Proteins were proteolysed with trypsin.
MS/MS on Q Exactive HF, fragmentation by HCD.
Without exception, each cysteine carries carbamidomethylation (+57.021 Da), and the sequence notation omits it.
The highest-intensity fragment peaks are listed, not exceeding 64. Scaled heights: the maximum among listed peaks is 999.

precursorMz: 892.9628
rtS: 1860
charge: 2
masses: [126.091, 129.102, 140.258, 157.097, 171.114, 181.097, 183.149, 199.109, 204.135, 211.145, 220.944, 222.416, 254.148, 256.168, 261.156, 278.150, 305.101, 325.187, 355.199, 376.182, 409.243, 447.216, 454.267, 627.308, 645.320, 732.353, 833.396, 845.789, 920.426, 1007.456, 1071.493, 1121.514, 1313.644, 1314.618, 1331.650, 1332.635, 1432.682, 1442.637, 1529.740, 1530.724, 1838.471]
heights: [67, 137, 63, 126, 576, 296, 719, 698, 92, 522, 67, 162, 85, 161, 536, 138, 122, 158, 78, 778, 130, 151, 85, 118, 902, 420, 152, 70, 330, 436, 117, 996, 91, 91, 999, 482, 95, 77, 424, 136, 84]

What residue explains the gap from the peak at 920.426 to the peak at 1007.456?
A difference of 87.030 is observed; it matches serine (S), residue mass 87.032.

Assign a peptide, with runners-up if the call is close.
VGVPTPINSSTSPTAN(deam)GGK
How sure: very high
Not ruled out: none found

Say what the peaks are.
y(14)+ 1331.650
y(12)+ 1121.514
y(7)+ 645.320
y(4)+ 376.182
internal PI-CO 183.149
internal PT 199.109
internal PT-CO 171.114
y(3)+ 261.156
internal PI 211.145
y(11)+ 1007.456
y(16)+ 1529.740
y(8)+ 732.353
y(10)+ 920.426
internal PT-H2O 181.097
b(3)+ 256.168
internal PIN 325.187
y(9)+ 833.396
y(5)+ 447.216
a(2)+ 129.102
internal PTPI 409.243
b(2)+ 157.097
y(7)-H2O+ 627.308
y(15)+ 1432.682
y(2)+ 204.135
y(14)-NH3+ 1314.618
y(14)-H2O+ 1313.644
internal GVP 254.148
b(5)+ 454.267
internal GVPT 355.199